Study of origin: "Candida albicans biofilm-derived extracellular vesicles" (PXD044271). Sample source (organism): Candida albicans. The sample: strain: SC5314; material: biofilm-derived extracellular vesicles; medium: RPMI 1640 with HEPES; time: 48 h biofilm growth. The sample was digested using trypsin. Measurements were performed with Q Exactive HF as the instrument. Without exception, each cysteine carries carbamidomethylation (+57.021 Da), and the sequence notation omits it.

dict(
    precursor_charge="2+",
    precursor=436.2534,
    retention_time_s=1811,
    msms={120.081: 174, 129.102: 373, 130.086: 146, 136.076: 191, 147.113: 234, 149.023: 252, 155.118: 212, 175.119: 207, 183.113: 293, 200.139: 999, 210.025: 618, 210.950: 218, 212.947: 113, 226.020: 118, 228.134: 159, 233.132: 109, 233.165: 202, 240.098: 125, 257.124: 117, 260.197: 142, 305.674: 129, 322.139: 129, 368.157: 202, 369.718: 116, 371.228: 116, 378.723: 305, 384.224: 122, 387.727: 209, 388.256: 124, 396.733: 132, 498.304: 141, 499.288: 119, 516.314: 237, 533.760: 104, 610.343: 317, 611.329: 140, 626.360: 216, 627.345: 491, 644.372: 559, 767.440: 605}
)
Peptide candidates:
1. NLQQQIK [0.99]
Modified residues: none
Molecular formula: C37H66N12O12
Precursor mass error: -0.1 ppm
Bonds covered: 5 of 6
Taxon: Candida albicans
Residues whose order the peaks leave open: N1-L2
Peak annotations: 129.102 -> y1-H2O, 130.086 -> y1-NH3, 147.113 -> y1, 200.139 -> a2, 228.134 -> b2, 260.197 -> y2, 371.228 -> y3-NH3, 388.256 -> y3, 498.304 -> y4-H2O, 499.288 -> y4-NH3, 516.314 -> y4, 627.345 -> y5-NH3, 644.372 -> y5